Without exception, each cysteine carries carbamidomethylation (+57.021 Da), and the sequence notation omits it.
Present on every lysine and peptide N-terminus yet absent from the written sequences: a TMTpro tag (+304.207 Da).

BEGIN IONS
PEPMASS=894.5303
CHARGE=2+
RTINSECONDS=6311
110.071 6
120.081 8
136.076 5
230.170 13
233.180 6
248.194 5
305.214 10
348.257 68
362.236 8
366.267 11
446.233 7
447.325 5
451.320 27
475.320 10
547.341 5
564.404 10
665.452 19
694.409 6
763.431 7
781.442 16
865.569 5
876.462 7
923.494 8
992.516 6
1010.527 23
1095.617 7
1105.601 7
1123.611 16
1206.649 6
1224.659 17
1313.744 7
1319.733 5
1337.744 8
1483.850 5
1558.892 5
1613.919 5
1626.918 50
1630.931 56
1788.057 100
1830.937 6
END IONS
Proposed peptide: GIFN[Ammonia-loss]GFSITLK
Probability correct: 0.70
Alternatives: something else - 0.30
Observed mass: 1787.046 Da
Peaks accounted for:
- 451.32: y1
- 564.40: y2
- 665.45: y3
- 865.57: y5
- 1313.74: y9
- 362.24: b1
- 475.32: b2
- 923.49: b6
- 1010.53: b7
- 1123.61: b8
- 1224.66: b9
- 1337.74: b10
- 992.52: b7-H2O
- 1105.60: b8-H2O
- 1206.65: b9-H2O
- 1319.73: b10-H2O
- 447.33: a2
- 1095.62: a8
- 1788.06: prec
- 120.08: imm F
- 305.21: intact tag

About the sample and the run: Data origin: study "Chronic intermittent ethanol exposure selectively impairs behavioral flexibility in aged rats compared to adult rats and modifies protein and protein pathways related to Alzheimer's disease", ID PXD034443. The sample is from Rattus norvegicus. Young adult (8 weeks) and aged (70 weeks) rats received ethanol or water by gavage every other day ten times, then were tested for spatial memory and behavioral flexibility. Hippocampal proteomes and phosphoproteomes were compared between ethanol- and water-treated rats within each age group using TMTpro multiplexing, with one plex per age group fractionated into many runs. Hippocampus homogenized in 8 M urea/HEPES by sonication, reduced with TCEP, alkylated with iodoacetamide, trypsin digested; TMTpro labelled, fractionated, phosphopeptides enriched for phospho runs; analysed on Q Exactive HF. Recorded for this sample: material: hippocampus; time: young adult (8 weeks old at start); tmt mix: ethanol gavage and water gavage rats; fraction: 6. Digestion: trypsin. Instrument = Q Exactive HF.